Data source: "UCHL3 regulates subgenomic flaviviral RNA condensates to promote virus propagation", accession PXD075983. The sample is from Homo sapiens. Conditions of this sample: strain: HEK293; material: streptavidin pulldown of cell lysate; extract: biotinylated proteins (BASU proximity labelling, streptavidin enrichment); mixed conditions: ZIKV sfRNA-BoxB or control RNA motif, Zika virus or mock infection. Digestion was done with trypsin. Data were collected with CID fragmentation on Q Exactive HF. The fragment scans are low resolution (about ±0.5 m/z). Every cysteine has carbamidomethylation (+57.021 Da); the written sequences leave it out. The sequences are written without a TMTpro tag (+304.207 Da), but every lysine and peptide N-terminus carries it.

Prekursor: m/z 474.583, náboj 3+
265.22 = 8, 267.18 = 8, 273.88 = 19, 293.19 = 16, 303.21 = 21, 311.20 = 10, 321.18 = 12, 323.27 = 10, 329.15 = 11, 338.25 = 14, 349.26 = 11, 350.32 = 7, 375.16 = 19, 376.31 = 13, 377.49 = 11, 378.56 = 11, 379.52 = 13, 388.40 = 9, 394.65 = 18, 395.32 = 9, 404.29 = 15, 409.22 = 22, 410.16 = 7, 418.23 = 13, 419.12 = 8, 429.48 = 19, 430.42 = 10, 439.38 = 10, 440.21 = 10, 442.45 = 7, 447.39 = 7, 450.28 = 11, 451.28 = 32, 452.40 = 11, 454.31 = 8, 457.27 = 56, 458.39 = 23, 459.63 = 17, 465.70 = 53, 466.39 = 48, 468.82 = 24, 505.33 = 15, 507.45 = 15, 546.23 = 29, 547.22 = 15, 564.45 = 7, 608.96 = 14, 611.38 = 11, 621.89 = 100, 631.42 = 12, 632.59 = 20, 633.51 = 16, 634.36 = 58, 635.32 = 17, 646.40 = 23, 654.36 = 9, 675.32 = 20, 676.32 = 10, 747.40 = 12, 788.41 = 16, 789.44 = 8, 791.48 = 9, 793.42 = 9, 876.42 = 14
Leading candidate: AEEIEHYAR (confidence 99%)
Theoretical neutral mass: 1420.7271 Da
Matched intensity: 26%
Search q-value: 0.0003
From protein: NBAS subunit of NRZ tethering complex (NBAS, A2RRP1)
Location: 850-858
Species: Homo sapiens
Precursor neutral mass: 1420.727 Da
Order not fixed by the main ion series: A1-E2, Y7-R9
Annotation:
y4++ 273.88
y5++ 338.25
y6++ 394.65
y3 409.22
y3 M+1 410.16
b2 505.33
b6++ 507.45
y4 546.23
b3 634.36
b3 M+1 635.32
y5 675.32
y5 M+1 676.32
b4 747.40
y6 788.41
y6 M+1 789.44
b5 876.42